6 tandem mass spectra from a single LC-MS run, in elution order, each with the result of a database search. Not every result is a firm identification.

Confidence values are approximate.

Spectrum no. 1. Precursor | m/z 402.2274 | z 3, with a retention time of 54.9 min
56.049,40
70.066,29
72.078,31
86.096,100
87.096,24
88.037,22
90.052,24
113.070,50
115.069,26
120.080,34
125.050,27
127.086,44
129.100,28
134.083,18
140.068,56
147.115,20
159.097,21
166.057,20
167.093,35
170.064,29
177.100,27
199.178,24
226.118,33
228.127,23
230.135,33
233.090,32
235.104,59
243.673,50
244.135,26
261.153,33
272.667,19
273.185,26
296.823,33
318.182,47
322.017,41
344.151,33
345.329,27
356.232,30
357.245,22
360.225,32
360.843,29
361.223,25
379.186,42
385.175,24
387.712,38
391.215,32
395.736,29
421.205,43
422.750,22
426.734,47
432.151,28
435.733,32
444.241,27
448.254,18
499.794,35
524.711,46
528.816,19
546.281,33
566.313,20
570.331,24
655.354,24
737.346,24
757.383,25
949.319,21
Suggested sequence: GFILGK(+43.01)DAVNK
Certainty: highly likely
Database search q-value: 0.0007
Residues whose order the peaks leave open: G1-I3, L4-K6
Peaks accounted for:
m/z 72.078: imm(V)
m/z 86.096: imm(L/I)
m/z 120.080: imm(F)
m/z 147.115: y(1)
m/z 177.100: a(2)
m/z 261.153: y(2)
m/z 318.182: b(3)
m/z 360.225: y(3)
m/z 387.712: b(7)++
m/z 435.733: y(8)-NH3++
m/z 546.281: y(5)
m/z 757.383: b(7)-NH3

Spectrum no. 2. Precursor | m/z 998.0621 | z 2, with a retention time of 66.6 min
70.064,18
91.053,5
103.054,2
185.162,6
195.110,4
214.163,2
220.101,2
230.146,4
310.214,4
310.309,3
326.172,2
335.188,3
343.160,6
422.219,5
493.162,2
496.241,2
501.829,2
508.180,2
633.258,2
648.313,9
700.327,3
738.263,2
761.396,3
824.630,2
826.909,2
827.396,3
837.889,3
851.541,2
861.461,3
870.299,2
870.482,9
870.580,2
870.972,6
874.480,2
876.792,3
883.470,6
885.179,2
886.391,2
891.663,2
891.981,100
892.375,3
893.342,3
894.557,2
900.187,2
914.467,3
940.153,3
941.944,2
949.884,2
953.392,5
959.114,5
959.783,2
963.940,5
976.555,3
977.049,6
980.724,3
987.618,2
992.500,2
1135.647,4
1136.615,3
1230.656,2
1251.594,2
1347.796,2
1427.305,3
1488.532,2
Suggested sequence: IVPPSK(+43.01)TNAGILLPESSTK
Certainty: about even
Peaks accounted for:
m/z 70.064: imm(P)
m/z 185.162: a(2)
m/z 195.110: int PP
m/z 230.146: y(2)-H2O
m/z 310.214: b(3)
m/z 335.188: y(3)
m/z 422.219: y(4)
m/z 648.313: y(6)
m/z 761.396: y(7)
m/z 874.480: y(8)
m/z 883.470: y(17)-NH3++
m/z 891.981: y(17)++
m/z 1347.796: b(13)

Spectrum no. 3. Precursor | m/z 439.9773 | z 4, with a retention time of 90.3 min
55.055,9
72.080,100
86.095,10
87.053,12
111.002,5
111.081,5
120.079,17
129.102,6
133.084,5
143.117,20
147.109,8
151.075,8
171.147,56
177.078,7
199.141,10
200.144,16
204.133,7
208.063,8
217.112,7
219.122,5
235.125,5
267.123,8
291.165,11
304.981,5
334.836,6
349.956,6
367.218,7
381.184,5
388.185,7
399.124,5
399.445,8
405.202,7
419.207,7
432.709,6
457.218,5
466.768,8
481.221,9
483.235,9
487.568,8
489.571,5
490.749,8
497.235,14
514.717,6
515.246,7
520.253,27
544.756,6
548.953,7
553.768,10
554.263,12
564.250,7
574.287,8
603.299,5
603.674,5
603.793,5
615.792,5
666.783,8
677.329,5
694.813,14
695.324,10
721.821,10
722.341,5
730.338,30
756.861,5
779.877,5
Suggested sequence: VVVADTLQEIVFNSGK + a calcium ion in place of two protons (+37.947 Da) (site open)
Certainty: about even
Peaks accounted for:
m/z 72.080: imm(V)
m/z 86.095: imm(L/I)
m/z 120.079: imm(F)
m/z 129.102: y(1)-H2O
m/z 147.109: y(1)
m/z 171.147: a(2)
m/z 199.141: b(2)
m/z 204.133: y(2)
m/z 291.165: y(3)
m/z 388.185: y(4)-NH3
m/z 405.202: y(4)
m/z 694.813: y(12)++
m/z 721.821: y(13)-NH3++
m/z 730.338: y(13)++
m/z 779.877: y(14)++

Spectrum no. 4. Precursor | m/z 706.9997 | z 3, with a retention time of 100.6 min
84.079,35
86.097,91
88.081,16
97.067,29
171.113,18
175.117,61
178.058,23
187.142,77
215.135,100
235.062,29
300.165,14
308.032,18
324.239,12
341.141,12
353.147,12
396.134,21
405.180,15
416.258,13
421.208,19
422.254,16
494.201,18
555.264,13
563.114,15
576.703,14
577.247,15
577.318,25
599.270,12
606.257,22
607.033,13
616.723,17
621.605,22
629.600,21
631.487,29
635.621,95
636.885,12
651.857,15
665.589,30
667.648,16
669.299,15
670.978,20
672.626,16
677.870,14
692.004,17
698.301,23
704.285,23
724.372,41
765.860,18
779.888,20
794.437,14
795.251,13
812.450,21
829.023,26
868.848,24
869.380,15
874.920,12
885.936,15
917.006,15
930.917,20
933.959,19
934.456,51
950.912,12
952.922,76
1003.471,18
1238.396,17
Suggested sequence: not identified

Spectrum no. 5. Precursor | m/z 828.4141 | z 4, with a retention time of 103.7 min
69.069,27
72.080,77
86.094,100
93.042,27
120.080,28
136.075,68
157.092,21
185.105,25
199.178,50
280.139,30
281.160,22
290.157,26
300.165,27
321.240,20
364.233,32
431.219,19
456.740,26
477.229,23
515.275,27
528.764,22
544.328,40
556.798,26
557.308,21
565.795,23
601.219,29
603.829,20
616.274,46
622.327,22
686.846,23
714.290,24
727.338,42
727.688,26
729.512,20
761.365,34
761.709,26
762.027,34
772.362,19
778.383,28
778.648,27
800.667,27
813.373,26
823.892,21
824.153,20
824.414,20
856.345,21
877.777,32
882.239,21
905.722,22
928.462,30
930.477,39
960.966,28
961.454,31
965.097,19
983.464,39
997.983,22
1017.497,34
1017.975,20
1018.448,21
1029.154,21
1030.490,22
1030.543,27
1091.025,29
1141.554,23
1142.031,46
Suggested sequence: LIHHAVDSGVTFLDTSDLYGPFTNEILLGK and a calcium ion in place of two protons (+37.947 Da), position not fixed by the fragments
Certainty: less likely
Peaks accounted for:
m/z 72.080: imm(V)
m/z 86.094: imm(L/I)
m/z 120.080: imm(F)
m/z 136.075: imm(Y)
m/z 199.178: a(2)
m/z 364.233: b(3)
m/z 456.740: b(9)-H2O++
m/z 515.275: b(10)++
m/z 556.798: b(11)-H2O++
m/z 557.308: y(10)-H2O++
m/z 565.795: b(11)++
m/z 616.274: b(17)+++
m/z 727.338: b(20)+++
m/z 772.362: b(14)++
m/z 824.153: precursor-NH3++++
m/z 930.477: b(9)
m/z 960.966: y(17)++
m/z 1017.497: y(18)++
m/z 1091.025: y(19)++
m/z 1141.554: y(20)++

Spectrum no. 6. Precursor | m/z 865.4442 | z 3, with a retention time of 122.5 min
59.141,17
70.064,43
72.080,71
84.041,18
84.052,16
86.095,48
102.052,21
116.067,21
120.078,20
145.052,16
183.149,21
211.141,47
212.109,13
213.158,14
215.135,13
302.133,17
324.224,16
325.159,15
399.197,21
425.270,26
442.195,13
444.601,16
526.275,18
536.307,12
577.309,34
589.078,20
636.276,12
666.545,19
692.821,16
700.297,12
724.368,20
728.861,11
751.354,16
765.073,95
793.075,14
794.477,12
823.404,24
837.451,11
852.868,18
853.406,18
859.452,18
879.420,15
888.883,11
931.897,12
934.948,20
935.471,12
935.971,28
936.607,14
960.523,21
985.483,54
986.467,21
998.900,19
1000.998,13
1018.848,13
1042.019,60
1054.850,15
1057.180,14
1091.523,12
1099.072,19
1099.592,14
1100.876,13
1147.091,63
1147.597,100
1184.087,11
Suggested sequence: SDVPIITPNELAEADGLLFGFPTR + a sodium ion in place of a proton (+21.982 Da) (site open)
Certainty: about even
Peaks accounted for:
m/z 70.064: imm(P)
m/z 72.080: imm(V)
m/z 86.095: imm(L/I)
m/z 120.078: imm(F)
m/z 302.133: b(3)
m/z 324.224: int PII
m/z 425.270: int PIIT
m/z 577.309: y(5)
m/z 724.368: y(6)
m/z 837.451: y(7)
m/z 859.452: precursor-H2O+++
m/z 934.948: y(17)++
m/z 985.483: y(18)++
m/z 1042.019: y(19)++
m/z 1147.091: y(21)++
m/z 1147.597: y(21)++ 13C

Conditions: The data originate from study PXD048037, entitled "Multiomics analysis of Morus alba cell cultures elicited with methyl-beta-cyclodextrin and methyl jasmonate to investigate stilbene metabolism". This sample is of Morus alba origin. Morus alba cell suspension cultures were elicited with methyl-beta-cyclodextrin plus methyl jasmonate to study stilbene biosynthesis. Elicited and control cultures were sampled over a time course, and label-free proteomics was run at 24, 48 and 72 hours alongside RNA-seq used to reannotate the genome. Conditions of this sample: material: suspension culture cells; extract: total protein, phenol extraction, tryptic digest. The digestion used trypsin. The mass spectrometer used was 6550 iFunnel Q-TOF LC/MS, with CID as the fragmentation method.